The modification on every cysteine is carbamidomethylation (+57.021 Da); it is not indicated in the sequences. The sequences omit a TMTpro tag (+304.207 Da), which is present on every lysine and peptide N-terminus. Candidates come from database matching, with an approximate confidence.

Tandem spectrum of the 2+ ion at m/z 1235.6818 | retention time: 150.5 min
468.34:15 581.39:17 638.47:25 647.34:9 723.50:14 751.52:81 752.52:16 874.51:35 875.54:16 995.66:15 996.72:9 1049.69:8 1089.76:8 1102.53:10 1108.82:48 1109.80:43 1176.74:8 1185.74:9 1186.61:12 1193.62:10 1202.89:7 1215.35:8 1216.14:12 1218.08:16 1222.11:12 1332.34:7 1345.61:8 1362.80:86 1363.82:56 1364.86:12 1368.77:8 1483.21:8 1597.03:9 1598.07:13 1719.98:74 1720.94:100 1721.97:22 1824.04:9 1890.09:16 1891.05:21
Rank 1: YIGLPFIPYLDNLPNFNR (confidence 99%)
Elemental formula: C113[13C]7H177N25[15N]2O29
Calculated monoisotopic mass: 2469.3381 Da
Cleavages seen: 9 of 17
Protein: Eukaryotic peptide chain release factor GTP-binding subunit ERF3A (GSPT1, P15170)
Residues: 279-296
Taxon: Homo sapiens
Cleavage: one end was not made by the enzyme
Residues the ladder does not order: P5-F6, P8-Y9, L10-D11, N12-L13, P14-R18
Assignments: 1362.80 [y11], 751.52 [b4], 1719.98 [y14], 1363.82 [y11 isotope], 1108.82 [b7], 874.51 [y7], 638.47 [b3], 1891.05 [y16 isotope], 581.39 [b2], 752.52 [b4 isotope], 1890.09 [y16], 875.54 [y7 isotope], 468.34 [b1], 995.66 [b6], 723.50 [a4], 1102.53 [y9], 1597.03 [b11], 647.34 [y5], 1824.04 [b13], 996.72 [b6 isotope], 1368.77 [b9]

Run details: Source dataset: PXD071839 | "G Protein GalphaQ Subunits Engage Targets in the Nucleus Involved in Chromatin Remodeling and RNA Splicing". The sample originates from Homo sapiens. Conditions of this sample: strain: HEK293A; material: cells; extract: streptavidin pulldown of biotinylated proteins; multiplexed conditions: Galphaq(Q209L)-TurboID, Galphaq(wild type)-TurboID, TurboID-CaaX control. The enzyme used for digestion was trypsin. The instrument in this experiment was Orbitrap Fusion; ions were fragmented by CID. MS2 resolution: low (0.5 m/z tolerance).